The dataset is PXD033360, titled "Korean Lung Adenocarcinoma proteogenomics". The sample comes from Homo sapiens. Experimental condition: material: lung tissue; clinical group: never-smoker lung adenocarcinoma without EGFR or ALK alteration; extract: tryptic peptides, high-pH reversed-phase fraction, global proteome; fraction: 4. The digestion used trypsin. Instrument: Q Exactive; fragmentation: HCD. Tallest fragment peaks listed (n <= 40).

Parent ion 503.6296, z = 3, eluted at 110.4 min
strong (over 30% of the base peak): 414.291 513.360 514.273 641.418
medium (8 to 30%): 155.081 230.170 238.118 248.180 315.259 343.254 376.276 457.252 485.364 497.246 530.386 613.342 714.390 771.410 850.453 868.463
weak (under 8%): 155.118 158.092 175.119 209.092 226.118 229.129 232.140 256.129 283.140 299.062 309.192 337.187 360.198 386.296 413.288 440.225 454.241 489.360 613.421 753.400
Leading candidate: [TMT6plex]-IAVQPGTVGPQGR, probability 99%
Modifications: a TMT 6/10/11-plex tag on the N-terminus
Chemical formula: C63[13C]4H114N19[15N]O19
Calculated mass: 1507.8674 Da
Share of listed intensity explained: 89%
Cleavages seen: 12 of 12
Organism: Homo sapiens
Marked peaks: internal PG = 155.08, y1-NH3 = 158.09, y1 = 175.12, internal QP = 226.12, y4^2 = 229.13, tag ion = 230.17, y2 = 232.14, internal PGT-H2O = 238.12, internal PGT = 256.13, internal QPG = 283.14, a1 = 315.26, b1 = 343.25, y3 = 360.20, a2 = 386.30, b2 = 414.29, y4-NH3 = 440.23, y4 = 457.25, a3 = 485.36, y5-NH3 = 497.25, b3 = 513.36, y5 = 514.27, y6 = 613.34, a4 = 613.42, b4 = 641.42, y7 = 714.39, y8-H2O = 753.40, y8 = 771.41, y9-H2O = 850.45, y9 = 868.46